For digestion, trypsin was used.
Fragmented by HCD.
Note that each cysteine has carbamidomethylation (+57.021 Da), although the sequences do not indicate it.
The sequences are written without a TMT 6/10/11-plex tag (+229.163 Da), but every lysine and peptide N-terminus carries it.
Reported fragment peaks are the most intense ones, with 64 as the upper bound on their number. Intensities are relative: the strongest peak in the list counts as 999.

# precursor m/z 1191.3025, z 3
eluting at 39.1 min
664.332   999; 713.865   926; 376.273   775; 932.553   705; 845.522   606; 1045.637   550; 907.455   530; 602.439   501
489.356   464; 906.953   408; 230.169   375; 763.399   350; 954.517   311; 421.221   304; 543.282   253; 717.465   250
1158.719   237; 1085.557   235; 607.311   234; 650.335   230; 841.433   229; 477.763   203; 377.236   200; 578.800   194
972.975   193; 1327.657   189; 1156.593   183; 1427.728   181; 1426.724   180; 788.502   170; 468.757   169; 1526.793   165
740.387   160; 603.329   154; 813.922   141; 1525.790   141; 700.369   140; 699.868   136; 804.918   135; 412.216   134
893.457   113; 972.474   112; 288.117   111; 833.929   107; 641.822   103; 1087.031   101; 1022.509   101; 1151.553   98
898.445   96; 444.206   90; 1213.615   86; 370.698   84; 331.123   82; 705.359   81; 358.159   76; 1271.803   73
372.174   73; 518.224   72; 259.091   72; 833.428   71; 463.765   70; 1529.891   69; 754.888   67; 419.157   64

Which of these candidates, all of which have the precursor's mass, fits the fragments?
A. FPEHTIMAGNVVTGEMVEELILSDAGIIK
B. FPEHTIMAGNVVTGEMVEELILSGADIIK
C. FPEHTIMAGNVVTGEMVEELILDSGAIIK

Which one? B, FPEHTIMAGNVVTGEMVEELILSGADIIK. The b and y ion matches total 32 for A, 34 for B and 31 for C.

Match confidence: 99%
Matched peaks:
| m/z | ion |
|---|---|
| 230.17 | intact tag |
| 259.09 | int(EE) |
| 288.12 | int(TGE) |
| 331.12 | int(SGAD) |
| 358.16 | int(VEE) |
| 370.70 | b4^2 |
| 372.17 | int(EEL) |
| 376.27 | y1 |
| 377.24 | b1 |
| 412.22 | b5-18^2 |
| 419.16 | int(TGEM) |
| 421.22 | b5^2 |
| 468.76 | b6-18^2 |
| 477.76 | b6^2 |
| 489.36 | y2 |
| 543.28 | b7^2 |
| 578.80 | b8^2 |
| 602.44 | y3 |
| 603.33 | b3 |
| 607.31 | b9^2 |
| 664.33 | b10^2 |
| 705.36 | b11-17^2 |
| 713.87 | b11^2 |
| 717.47 | y4 |
| 740.39 | b4 |
| 754.89 | b12-17^2 |
| 763.40 | b12^2 |
| 788.50 | y5 |
| 804.92 | b13-18^2 |
| 813.92 | b13^2 |
| 833.43 | b14-18^2 |
| 833.93 | b14-18^2 iso1 |
| 841.43 | b5 |
| 845.52 | y6 |
| 898.45 | b15-17^2 |
| 906.95 | b15^2 |
| 907.46 | b15^2 iso1 |
| 932.55 | y7 |
| 954.52 | b6 |
| 972.47 | b16^2 |
| 972.98 | b16^2 iso1 |
| 1045.64 | y8 |
| 1085.56 | b7 |
| 1156.59 | b8 |
| 1158.72 | y9 |
| 1213.62 | b9 |
| 1271.80 | y10 |
| 1327.66 | b10 |
| 1426.72 | b11 |
| 1427.73 | b11 iso1 |
| 1525.79 | b12 |
| 1526.79 | b12 iso1 |
| 1529.89 | y12 |